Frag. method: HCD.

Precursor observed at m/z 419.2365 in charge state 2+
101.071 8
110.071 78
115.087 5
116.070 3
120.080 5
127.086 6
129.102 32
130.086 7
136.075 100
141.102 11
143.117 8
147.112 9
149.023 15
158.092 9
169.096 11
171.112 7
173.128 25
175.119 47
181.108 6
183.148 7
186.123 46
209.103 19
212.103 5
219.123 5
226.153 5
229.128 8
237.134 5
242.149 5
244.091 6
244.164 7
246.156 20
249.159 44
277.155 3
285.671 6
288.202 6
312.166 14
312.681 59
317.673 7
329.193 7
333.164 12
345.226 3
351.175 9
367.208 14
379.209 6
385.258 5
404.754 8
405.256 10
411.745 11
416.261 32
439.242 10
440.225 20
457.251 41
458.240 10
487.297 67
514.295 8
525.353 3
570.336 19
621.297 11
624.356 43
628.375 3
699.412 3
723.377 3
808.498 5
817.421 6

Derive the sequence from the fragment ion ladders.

The precursor, m/z 419.2365 with charge state 2+, has neutral mass 836.458 Da.

Beginning at water plus a proton (19.018), read the y ions from the C-terminus:
y1 175.119: +156.101 = R
y2 246.156: +71.037 = A
y3 345.226: +99.070 = V
y4 416.261: +71.035 = A
y5 487.297: +71.036 = A
y6 624.356: +137.059 = H
What is left from the last y ion to MH+: 213.11 = perhaps G + R, or N + V (order unknown)

Together the steps give <gap 213.11>HAAVAR, with each open stretch written as its mass.

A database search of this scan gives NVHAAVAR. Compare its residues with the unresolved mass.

213.11 Da is NV, whose residues add up to 213.111.
Its calculated mass is 836.462 Da, and the precursor gives 836.458.

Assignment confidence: 0.99
Explained peaks: y1 (175.12), y2 (246.16), y3 (345.23), y4 (416.26), y5 (487.30), y6 (624.36), y6(2+) (312.68), b3 (351.18), y1-NH3 (158.09), y2-NH3 (229.13), b3-H2O (333.16), a2 (186.12), int(AV-CO) (143.12), int(AV) (171.11), int(HA-CO) (181.11), int(HA) (209.10), int(VH) (237.13), int(AAV) (242.15), int(VHAA) (379.21), imm(H) (110.07)